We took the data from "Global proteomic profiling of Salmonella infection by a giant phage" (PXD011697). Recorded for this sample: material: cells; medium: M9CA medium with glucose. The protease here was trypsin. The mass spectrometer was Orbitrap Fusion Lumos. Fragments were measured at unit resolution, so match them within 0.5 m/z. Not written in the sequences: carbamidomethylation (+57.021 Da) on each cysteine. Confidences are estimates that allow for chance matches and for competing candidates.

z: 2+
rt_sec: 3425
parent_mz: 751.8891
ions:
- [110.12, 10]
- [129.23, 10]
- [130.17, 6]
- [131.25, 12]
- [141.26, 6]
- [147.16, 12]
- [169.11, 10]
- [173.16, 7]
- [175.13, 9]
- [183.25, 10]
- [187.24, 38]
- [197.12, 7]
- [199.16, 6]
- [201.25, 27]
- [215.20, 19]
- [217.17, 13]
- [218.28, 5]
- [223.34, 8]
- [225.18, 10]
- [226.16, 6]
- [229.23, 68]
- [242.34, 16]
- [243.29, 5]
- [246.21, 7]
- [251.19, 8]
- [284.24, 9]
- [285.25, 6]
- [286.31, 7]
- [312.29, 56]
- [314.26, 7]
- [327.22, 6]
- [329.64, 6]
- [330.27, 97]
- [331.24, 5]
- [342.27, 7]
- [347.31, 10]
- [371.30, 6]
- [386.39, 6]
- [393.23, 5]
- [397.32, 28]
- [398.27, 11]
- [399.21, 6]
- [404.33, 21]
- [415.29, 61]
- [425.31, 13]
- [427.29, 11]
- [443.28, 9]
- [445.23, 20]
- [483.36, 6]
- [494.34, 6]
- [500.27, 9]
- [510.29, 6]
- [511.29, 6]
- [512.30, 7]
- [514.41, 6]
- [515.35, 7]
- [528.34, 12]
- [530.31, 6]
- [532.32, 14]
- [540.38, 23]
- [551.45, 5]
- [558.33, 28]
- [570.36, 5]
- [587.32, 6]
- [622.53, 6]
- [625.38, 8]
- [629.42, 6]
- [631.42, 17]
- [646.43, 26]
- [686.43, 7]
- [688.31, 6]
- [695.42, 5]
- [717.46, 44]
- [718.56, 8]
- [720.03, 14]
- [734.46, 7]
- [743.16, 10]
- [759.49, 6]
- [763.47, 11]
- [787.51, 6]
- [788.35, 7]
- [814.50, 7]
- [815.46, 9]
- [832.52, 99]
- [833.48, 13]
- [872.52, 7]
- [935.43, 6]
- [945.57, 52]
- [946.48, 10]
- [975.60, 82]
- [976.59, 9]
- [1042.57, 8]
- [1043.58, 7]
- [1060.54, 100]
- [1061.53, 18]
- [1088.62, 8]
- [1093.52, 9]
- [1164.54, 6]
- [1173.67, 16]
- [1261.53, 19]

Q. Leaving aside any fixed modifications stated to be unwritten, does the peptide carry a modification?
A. Modifications to report: none.

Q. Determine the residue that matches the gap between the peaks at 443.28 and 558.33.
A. They sit 115.05 apart, and that matches aspartate (D) (residue mass 115.03).

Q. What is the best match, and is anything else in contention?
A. LDTLDIDANQGTVK
How sure: 0.99

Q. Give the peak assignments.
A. y10 (1060.54) | y8 (832.52) | b3 (330.27) | b2 (229.23) | a4 (415.29) | b3-H2O (312.29) | y9 (945.57) | y7 (717.46) | b5 (558.33) | a2 (201.25) | y6 (646.43) | b5-H2O (540.38) | y4 (404.33) | y10 isotope (1061.53) | y11 (1173.67) | y5 (532.32) | b4-H2O (425.31) | y8 isotope (833.48) | y1 (147.16) | p-H2O^2+ (743.16) | y9 isotope (946.48) | y1-H2O (129.23) | y3 (347.31) | b4 (443.28) | y8-NH3 (815.46) | y10-H2O (1042.57) | y7 isotope (718.56) | y2 (246.21) | y5-NH3 (515.35) | y8-H2O (814.50) | y5-H2O (514.41) | y4-H2O (386.39) | a5 (530.31) | y13^2+ (695.42)

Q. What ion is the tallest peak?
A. The ion y10 gives the peak at m/z 1060.54; it corresponds to the last 10 residues (DIDANQGTVK), charge 1+.